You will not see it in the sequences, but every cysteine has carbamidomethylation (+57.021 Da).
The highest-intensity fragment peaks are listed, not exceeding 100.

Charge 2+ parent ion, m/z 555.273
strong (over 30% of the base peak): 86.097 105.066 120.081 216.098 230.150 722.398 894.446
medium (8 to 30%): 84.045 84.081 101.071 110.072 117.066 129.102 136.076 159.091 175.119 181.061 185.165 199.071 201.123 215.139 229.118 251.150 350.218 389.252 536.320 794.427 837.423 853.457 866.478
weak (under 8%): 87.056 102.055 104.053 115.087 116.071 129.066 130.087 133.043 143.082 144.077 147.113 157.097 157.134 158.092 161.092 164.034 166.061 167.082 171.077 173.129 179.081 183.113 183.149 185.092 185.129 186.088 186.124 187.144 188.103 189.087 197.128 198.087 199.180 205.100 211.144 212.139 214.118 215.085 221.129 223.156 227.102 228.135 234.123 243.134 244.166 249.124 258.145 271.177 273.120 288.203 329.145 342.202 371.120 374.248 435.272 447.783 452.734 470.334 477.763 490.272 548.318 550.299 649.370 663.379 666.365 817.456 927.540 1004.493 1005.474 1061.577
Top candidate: SQGDWFTLR
Match confidence: very high
Runners-up: none close
Modified residues: none | Bonds covered: 7 of 8 | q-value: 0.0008 | Protein's organism: Nematostella vectensis
Peaks accounted for:
imm. Q-NH3 84.045
imm. L/I 86.097
imm. Q 101.071
imm. F 120.081
y1-NH3 158.092
imm. W 159.091
y1 175.119
internal-QG 186.088
internal-TL-CO 187.144
a2 188.103
internal-TL-H2O 197.128
b2-H2O 198.087
b2-NH3 199.071
internal-TL 215.139
b2 216.098
internal-FT-CO 221.129
internal-FT 249.124
y2-NH3 271.177
b3 273.120
y2 288.203
b4-NH3 371.120
y3 389.252
y4 536.320
y5 722.398
y6 837.423
y7 894.446
y8-H2O 1004.493
y8-NH3 1005.474

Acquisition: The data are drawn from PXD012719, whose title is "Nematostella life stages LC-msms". Sample organism: Nematostella vectensis. Protein cleavage by trypsin. The measurements were made on Q Exactive. Where isotope peaks gave a fragment's charge, it was converted to its singly charged m/z.